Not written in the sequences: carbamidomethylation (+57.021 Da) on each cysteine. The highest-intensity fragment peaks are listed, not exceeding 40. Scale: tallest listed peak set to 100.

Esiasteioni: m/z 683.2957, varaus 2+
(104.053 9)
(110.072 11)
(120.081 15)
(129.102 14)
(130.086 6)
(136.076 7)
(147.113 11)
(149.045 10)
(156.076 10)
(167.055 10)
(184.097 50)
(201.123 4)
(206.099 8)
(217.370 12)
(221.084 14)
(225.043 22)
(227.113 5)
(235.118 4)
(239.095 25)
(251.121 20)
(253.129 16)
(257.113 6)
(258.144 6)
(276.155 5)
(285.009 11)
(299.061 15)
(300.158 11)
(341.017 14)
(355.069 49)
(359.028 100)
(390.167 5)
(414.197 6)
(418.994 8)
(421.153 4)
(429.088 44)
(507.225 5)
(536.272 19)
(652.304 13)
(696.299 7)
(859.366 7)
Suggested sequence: MFK[+100.0160]YCPYEK
Reliability: 0.99
Chemical formula: C63H88N12O18S2
Precursor error: -0.9 ppm
Intensity explained: 21%
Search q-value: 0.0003
From protein: 5'(3')-deoxyribonucleotidase, mitochondrial (Nt5m, Q8VCE6)
Residues: 127-135
Precursor neutral mass: 1364.577 Da
Order not fixed by the main ion series: M1-K3, P6-Y7
Peak assignments:
mz,ion
104.053,immonium M
120.081,immonium F
129.102,y1-H2O
130.086,y1-NH3
136.076,immonium Y
147.113,y1
251.121,a2
258.144,y2-H2O
276.155,y2
507.225,b3
536.272,y4
696.299,y5
859.366,y6

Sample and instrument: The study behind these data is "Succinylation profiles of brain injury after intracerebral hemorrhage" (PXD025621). Species: Mus musculus. The sample: strain: C57BL/6; material: brain tissue; treatment: sham (saline injection); time: 3 days after surgery; extract: succinyllysine-enriched peptides. Digestion was done with trypsin. Recorded with HCD fragmentation (instrument: Q Exactive HF).